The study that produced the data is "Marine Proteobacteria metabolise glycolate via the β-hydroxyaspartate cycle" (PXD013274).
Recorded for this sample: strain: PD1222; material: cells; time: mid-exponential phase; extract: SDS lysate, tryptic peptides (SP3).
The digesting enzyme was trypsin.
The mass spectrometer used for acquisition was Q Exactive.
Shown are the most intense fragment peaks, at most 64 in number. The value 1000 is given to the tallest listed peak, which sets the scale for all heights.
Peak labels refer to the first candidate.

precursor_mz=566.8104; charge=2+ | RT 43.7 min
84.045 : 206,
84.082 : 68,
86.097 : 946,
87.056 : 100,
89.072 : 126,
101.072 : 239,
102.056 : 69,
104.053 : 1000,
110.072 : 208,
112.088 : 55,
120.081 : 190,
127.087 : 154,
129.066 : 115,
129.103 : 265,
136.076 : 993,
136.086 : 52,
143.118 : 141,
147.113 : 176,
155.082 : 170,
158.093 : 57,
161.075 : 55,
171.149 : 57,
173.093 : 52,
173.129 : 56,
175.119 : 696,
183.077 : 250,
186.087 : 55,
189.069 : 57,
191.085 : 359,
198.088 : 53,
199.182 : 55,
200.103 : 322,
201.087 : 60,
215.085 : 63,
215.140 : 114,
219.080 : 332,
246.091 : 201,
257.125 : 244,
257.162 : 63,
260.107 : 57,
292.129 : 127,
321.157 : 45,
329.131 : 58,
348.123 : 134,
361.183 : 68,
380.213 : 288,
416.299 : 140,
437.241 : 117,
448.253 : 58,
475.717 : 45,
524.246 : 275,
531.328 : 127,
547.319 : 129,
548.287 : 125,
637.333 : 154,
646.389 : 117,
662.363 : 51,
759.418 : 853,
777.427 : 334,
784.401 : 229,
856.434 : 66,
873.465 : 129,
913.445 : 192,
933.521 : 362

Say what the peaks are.
84.045 Imm-Q-NH3, 101.072 Imm-Q, 104.053 Imm-M, 112.088 Imm-R-NH3, 158.093 y1-NH3, 175.119 y1, 183.077 b2-NH3, 200.103 b2, 257.125 b3, 380.213 y7-H2O²⁺, 448.253 y4, 547.319 y5, 646.389 y6, 759.418 y7-H2O, 777.427 y7, 933.521 y9

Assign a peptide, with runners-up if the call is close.
AQGVMVVVSSR (99%)
Probable second peptide in the scan: M(ox)AEFIYGER (2+), giving 219.080 b2, 348.123 b3, 361.183 y3, 524.246 y4, 637.333 y5, 784.401 y6, 913.445 y7